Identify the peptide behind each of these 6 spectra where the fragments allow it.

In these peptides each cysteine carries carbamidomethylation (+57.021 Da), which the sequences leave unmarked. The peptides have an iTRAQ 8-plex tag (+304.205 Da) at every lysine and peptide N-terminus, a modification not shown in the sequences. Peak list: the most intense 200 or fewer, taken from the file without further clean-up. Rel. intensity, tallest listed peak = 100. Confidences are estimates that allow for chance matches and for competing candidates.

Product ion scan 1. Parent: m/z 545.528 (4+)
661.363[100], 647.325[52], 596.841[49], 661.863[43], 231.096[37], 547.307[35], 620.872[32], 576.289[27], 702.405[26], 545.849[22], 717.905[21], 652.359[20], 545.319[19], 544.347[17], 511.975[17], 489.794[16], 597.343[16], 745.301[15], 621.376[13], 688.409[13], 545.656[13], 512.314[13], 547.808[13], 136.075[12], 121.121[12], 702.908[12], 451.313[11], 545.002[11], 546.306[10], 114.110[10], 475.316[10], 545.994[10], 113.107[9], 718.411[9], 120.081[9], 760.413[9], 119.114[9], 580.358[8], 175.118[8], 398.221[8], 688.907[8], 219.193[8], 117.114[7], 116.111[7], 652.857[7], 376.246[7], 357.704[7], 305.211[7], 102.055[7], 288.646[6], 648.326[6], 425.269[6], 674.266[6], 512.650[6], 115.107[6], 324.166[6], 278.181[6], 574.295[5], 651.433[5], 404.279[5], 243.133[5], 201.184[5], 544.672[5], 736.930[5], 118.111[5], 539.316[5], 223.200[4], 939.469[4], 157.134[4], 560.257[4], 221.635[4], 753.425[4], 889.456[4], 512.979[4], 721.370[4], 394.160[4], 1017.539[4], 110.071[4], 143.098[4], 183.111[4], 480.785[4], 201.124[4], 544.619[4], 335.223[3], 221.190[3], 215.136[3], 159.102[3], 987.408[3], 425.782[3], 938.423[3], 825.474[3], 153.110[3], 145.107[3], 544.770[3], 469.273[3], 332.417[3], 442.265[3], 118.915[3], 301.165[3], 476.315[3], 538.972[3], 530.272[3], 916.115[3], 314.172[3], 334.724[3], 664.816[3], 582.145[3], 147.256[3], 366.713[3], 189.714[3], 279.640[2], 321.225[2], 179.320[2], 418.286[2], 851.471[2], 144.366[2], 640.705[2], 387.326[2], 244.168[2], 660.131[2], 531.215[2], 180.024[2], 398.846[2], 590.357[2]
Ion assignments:
mz,ion
661.363,y8(2+)
647.325,b4-H3PO4
596.841,y7(2+)
661.863,y8(2+)+i
547.307,y6(2+)
576.289,b3-H3PO4
717.905,y9(2+)
652.359,y8-H2O(2+)
489.794,y5(2+)
597.343,y7(2+)+i
745.301,b4
547.808,y6(2+)+i
121.121,tag reporter
114.110,tag reporter
113.107,tag reporter
718.411,y9(2+)+i
760.413,b5-H3PO4
119.114,tag reporter
175.118,y1
117.114,tag reporter
116.111,tag reporter
652.857,y8-H2O(2+)+i
305.211,intact tag
102.055,E immonium
648.326,b4-H3PO4+i
425.269,y4(2+)
674.266,b3
115.107,tag reporter
243.133,int(IE)
118.111,tag reporter
753.425,y10(2+)
889.456,b6-H3PO4
480.785,y5-H2O(2+)
215.136,int(IE-CO)
Match: S(ph)SDAIEVDEELKR
Confidence: tentative
Could also be: SS(ph)DAIEVDEELKR - speculative

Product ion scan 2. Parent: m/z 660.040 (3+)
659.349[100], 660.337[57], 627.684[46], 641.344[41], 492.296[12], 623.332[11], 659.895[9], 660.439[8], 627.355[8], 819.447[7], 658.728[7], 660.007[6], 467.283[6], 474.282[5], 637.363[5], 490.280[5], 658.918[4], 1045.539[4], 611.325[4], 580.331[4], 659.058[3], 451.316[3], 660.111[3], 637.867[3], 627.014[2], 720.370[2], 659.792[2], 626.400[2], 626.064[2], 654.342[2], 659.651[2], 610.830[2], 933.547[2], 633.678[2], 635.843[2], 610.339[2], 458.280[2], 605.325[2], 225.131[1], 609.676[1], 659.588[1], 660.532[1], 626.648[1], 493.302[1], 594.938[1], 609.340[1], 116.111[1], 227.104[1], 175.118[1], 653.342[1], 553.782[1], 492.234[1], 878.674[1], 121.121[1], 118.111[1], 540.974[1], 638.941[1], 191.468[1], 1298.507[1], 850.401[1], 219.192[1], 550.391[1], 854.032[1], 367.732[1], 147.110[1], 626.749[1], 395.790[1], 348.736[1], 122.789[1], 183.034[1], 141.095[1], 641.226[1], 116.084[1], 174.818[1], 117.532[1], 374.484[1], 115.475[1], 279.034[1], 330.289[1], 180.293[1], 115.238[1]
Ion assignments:
mz,ion
819.447,b6
467.283,y6(2+)
1045.539,b8
580.331,y8(2+)
451.316,y1
720.370,b5
458.280,y6-H2O(2+)
116.111,tag reporter
121.121,tag reporter
118.111,tag reporter
Match: EGTGAVPEPGQTVK
Confidence: good
Calculated monoisotopic mass: 1977.0992 Da

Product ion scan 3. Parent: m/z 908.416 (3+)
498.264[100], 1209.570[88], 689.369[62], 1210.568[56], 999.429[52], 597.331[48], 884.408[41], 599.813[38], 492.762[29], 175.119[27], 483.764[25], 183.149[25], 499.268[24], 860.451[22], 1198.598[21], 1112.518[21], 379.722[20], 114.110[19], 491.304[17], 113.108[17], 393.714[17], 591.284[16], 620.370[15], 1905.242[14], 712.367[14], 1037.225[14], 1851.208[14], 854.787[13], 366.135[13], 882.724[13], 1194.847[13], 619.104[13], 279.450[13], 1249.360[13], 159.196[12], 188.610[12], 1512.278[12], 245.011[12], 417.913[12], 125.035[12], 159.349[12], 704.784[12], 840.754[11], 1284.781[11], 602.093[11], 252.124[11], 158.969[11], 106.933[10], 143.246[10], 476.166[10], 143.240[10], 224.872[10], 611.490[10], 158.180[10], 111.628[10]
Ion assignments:
mz,ion
498.264,y4
1209.570,y11
689.369,b4-H3PO4
1210.568,y11+i
999.429,y9
597.331,y5
884.408,b5
175.119,y1
499.268,y4+i
1198.598,b9-H3PO4
1112.518,y10
114.110,tag reporter
491.304,b2
113.108,tag reporter
712.367,y6
Match: SVES(ph)PPTVDAM(ox)PLDGDDVPPER
Confidence: good
Calculated monoisotopic mass: 2722.2352 Da

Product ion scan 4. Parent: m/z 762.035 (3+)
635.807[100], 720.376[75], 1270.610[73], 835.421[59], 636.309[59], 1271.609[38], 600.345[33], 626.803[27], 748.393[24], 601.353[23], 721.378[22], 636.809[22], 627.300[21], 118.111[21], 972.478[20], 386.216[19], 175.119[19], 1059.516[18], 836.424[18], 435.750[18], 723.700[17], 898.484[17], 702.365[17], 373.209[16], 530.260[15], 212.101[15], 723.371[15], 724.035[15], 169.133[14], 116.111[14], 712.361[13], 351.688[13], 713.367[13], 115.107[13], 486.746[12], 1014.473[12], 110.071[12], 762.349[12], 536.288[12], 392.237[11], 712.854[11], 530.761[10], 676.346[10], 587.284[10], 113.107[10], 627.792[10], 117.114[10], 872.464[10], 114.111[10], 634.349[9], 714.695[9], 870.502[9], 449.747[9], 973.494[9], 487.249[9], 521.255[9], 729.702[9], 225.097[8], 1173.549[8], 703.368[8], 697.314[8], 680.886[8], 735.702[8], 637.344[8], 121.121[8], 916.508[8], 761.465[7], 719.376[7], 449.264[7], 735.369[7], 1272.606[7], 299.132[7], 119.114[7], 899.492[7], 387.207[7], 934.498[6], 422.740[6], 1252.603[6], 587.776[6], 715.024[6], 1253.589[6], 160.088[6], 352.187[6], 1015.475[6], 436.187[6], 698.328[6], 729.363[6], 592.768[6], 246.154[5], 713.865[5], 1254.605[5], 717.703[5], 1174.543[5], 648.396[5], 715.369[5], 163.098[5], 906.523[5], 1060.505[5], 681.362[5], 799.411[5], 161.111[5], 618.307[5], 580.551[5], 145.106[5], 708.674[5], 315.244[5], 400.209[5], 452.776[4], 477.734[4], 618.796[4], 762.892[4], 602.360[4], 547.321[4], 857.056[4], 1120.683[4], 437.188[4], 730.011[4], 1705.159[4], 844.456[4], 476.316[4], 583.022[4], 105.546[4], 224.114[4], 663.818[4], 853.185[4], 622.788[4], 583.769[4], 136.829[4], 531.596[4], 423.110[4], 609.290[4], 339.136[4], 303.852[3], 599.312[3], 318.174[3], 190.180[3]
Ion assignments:
mz,ion
635.807,y12(2+)
720.376,b5-H3PO4
1270.610,y12
835.421,y8
636.309,y12(2+)+i
1271.609,y12+i
626.803,y12-H2O(2+)
748.393,y7
721.378,b5-H3PO4+i
636.809,y12(2+)+2i
627.300,y12-H2O(2+)+i
118.111,tag reporter
972.478,y9
175.119,y1
1059.516,y10
836.424,y8+i
373.209,int(STIA)
530.260,y10(2+)
212.101,int(PN)
116.111,tag reporter
115.107,tag reporter
486.746,y9(2+)
1014.473,b7
110.071,H immonium
536.288,b3
392.237,b1
530.761,y10(2+)+i
676.346,b11-H3PO4(2+)
587.284,y11(2+)
113.107,tag reporter
117.114,tag reporter
114.111,tag reporter
634.349,y6
487.249,y9(2+)+i
521.255,y10-H2O(2+)
729.702,p-H3PO4(3+)+i
225.097,int(SH)
1173.549,y11
637.344,b4
121.121,tag reporter
916.508,b7-H3PO4
449.264,b2
1272.606,y12+2i
299.132,int(PNS)
119.114,tag reporter
1252.603,y12-H2O
1253.589,y12-NH3
1015.475,b7+i
729.363,p-H3PO4(3+)
246.154,y2
1174.543,y11+i
477.734,y9-H2O(2+)
547.321,y5
Match: SGSTT(ph)PVPNSHSNSSTIAR
Confidence: firm
Calculated monoisotopic mass: 2283.0799 Da

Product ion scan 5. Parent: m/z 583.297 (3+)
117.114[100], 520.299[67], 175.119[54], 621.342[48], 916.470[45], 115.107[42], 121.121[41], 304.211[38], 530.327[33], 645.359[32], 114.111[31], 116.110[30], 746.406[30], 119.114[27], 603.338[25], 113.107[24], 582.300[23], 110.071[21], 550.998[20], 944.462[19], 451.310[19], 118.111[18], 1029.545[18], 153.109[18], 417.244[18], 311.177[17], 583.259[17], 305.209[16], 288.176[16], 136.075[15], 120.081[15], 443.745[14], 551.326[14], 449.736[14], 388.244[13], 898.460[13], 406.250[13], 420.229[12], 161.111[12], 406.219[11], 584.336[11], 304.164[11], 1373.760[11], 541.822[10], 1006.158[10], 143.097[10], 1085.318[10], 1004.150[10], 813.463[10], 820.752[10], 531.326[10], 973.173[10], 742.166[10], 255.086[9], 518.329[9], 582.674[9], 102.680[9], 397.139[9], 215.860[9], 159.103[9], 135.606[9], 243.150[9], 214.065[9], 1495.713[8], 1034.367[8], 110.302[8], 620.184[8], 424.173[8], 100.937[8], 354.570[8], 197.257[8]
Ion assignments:
mz,ion
117.114,tag reporter
520.299,b2
175.119,y1
621.342,b3
916.470,y8-H3PO4
115.107,tag reporter
121.121,tag reporter
530.327,y4
645.359,y5
114.111,tag reporter
116.110,tag reporter
746.406,y6
119.114,tag reporter
603.338,b3-H2O
113.107,tag reporter
118.111,tag reporter
1029.545,y9-H3PO4
417.244,y3
304.164,y2
531.326,y4+i
Match: TNTLS(ph)TTDLIER
Confidence: tentative
Could also be: TNTLST(ph)TDLIER - tentative

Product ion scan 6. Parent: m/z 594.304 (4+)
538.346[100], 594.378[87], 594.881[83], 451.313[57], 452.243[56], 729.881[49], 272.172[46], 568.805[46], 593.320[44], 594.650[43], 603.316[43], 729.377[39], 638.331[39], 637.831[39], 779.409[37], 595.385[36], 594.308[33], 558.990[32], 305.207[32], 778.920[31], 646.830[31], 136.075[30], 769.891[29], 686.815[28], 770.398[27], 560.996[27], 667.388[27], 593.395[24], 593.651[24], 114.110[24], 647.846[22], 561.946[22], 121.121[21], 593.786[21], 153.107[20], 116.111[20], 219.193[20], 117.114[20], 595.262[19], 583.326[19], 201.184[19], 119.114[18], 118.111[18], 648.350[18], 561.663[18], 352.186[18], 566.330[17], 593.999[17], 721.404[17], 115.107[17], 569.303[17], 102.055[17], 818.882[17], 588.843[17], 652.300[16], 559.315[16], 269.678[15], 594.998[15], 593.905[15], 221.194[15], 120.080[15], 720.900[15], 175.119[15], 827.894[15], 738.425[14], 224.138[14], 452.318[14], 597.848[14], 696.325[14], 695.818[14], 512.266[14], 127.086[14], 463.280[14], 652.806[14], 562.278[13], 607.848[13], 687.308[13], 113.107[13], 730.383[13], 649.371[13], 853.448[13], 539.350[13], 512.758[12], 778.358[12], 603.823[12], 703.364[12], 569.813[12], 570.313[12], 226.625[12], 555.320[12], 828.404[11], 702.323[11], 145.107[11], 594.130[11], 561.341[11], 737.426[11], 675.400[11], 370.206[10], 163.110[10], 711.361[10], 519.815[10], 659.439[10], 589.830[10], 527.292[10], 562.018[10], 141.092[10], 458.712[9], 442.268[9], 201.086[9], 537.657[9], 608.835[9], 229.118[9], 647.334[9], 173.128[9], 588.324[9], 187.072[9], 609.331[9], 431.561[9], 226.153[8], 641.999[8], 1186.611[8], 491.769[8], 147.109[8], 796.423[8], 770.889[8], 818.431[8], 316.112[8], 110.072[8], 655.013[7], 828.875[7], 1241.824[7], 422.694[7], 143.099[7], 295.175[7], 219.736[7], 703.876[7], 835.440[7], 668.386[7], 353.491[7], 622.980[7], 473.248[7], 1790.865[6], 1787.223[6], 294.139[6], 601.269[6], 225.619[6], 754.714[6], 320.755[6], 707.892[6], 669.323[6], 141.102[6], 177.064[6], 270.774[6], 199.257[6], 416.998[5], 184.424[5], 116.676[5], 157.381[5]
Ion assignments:
mz,ion
538.346,y2
451.313,y1
568.805,b8-H3PO4(2+)
769.891,b12-H3PO4(2+)
770.398,b12-H3PO4(2+)+i
667.388,y3
114.110,tag reporter
121.121,tag reporter
116.111,tag reporter
117.114,tag reporter
119.114,tag reporter
118.111,tag reporter
721.404,y4-NH3
115.107,tag reporter
569.303,b8-H3PO4(2+)+i
102.055,E immonium
818.882,b12(2+)
652.300,b9-H2O(2+)
269.678,y2(2+)
738.425,y4
452.318,y1+i
696.325,b10-NH3(2+)
695.818,b10-H2O(2+)
512.266,b7-H3PO4(2+)
652.806,b9-H2O(2+)+i
113.107,tag reporter
649.371,y3-H2O
853.448,y5
539.350,y2+i
702.323,y10-NH3(2+)
659.439,b3
527.292,y7(2+)
316.112,int(DAE)
835.440,y5-H2O
668.386,y3+i
Match: RVVS(ph)AGS(ph)LSSLDAESK
Confidence: firm
Calculated monoisotopic mass: 2373.1803 Da

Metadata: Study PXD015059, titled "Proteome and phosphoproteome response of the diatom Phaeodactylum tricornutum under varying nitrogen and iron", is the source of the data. The sample comes from Phaeodactylum tricornutum. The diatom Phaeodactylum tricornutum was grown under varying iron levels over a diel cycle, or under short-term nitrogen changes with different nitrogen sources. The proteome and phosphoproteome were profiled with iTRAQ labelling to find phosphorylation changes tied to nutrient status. Proteins were proteolysed with trypsin. Source instrument: LTQ Orbitrap Velos.